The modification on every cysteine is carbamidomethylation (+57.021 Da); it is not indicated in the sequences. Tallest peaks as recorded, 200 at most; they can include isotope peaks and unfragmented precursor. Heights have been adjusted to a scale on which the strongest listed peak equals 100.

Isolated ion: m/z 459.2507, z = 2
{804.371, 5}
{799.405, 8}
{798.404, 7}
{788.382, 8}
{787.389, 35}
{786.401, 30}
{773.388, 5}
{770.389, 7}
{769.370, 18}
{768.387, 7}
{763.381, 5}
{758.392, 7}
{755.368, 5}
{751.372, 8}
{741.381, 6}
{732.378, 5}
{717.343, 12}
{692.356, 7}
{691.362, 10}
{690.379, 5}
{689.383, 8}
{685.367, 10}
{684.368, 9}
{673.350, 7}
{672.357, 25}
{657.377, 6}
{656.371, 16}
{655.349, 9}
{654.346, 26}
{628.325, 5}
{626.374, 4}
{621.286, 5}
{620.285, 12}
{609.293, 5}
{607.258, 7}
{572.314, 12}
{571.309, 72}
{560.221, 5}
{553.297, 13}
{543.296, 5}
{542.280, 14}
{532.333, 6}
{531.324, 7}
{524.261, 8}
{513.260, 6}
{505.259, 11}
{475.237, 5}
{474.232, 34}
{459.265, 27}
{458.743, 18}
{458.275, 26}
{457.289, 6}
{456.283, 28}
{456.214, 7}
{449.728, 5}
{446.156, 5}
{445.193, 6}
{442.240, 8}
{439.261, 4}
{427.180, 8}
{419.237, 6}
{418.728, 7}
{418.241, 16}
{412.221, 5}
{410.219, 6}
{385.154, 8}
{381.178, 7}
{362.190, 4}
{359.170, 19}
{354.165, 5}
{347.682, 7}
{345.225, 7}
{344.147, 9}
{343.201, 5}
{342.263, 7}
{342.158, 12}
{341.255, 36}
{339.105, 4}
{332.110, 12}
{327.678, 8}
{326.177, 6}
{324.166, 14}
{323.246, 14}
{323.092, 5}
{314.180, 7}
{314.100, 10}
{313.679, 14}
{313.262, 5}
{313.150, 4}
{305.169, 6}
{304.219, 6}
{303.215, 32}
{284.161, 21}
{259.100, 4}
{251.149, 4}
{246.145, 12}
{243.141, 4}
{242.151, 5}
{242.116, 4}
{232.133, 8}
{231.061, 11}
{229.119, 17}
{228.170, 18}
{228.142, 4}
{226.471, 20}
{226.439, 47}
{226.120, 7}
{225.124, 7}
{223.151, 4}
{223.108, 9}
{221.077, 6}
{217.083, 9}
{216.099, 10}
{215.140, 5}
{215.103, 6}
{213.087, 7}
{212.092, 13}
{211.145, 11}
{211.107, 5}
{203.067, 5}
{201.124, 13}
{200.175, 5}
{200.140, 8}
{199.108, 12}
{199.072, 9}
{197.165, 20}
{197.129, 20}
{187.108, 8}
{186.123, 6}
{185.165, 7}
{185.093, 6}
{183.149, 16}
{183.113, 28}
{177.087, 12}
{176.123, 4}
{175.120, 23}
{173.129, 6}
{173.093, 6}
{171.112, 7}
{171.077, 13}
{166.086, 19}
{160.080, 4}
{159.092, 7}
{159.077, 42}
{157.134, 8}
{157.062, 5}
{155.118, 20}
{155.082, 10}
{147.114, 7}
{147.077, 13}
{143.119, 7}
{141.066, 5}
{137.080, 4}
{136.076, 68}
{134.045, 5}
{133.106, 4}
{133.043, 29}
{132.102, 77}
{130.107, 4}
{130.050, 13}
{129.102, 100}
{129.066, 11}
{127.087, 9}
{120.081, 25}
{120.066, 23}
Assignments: 132.102 y1, 133.106 y1 iso1, 200.175 a2, 211.145 b2-NH3, 228.170 b2, 229.119 y2-NH3, 246.145 y2, 313.262 a3, 314.100 int DDT-H2O, 323.246 b3-H2O, 327.678 b6-H2O(2+), 332.110 int DDT, 341.255 b3, 344.147 int IDD, 445.193 y4-NH3, 456.283 b4, 457.289 b4 iso1, 553.297 b5-H2O, 560.221 y5-NH3, 571.309 b5, 572.314 b5 iso1, 654.346 b6-H2O, 655.349 b6-H2O iso1, 672.357 b6, 768.387 b7-H2O, 769.370 b7-NH3, 786.401 b7
Interpretation: KVIDDTNI 0.99
Calculated mass: 916.4866 Da | Error: +0.3 ppm | Intensity explained: 24% | From protein: Keratin, type I cytoskeletal 18 (KRT18, P05783) | Residues: 187-194 | Species: Homo sapiens | Observed mass: 916.487 Da | Cleavage: one end was not made by the enzyme | Stretches of unproven order: K1-V2

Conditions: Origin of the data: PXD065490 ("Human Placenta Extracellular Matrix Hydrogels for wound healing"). The sample was sourced from Homo sapiens. Recorded for this sample: material: decellularized placental extracellular matrix. Protease used: trypsin. Instrument = Orbitrap Exploris 480.